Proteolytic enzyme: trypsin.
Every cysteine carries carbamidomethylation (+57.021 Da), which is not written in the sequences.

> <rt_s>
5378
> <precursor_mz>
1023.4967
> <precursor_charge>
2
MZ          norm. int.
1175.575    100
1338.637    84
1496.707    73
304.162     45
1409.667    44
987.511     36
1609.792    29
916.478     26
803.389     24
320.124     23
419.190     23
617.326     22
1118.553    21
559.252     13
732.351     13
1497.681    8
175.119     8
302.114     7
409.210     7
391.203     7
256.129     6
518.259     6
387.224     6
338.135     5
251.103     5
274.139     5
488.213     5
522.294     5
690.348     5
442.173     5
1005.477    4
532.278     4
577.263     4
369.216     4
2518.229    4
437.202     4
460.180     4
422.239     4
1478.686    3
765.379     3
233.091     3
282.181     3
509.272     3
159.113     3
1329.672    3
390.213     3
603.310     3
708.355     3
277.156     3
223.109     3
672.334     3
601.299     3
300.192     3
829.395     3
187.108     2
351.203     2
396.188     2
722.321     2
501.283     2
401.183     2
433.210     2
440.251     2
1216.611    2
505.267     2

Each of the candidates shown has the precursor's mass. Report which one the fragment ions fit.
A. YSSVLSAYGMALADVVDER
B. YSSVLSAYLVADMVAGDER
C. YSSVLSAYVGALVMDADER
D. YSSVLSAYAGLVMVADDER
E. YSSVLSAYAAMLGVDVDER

Candidate A. How many b and y ions match? 19 for A, 12 for B, 12 for C, 12 for D and 14 for E.

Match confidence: very strong, 99%
Fragment assignments:
175.119	y1 +R
304.162	y2 +E
419.190	y3 +D
518.259	y4 +V
617.326	y5 +V
732.351	y6 +D
803.389	y7 +A
916.478	y8 +L
987.511	y9 +A
1118.553	y10 +M
1175.575	y11 +G
1338.637	y12 +Y
1409.667	y13 +A
1496.707	y14 +S
1609.792	y15 +L
251.103	b2 +YS
338.135	b3 +S
437.202	b4 +V
708.355	b7 +LSA
401.183	y3-H2O
1478.686	y14-H2O
233.091	b2-H2O
320.124	b3-H2O
532.278	b5-H2O
690.348	b7-H2O
223.109	a2
409.210	a4
159.113	int SV-CO
187.108	int SV
256.129	int SSV-H2O
274.139	int SSV
282.181	int SVL-H2O
300.192	int SVL
387.224	int SSVL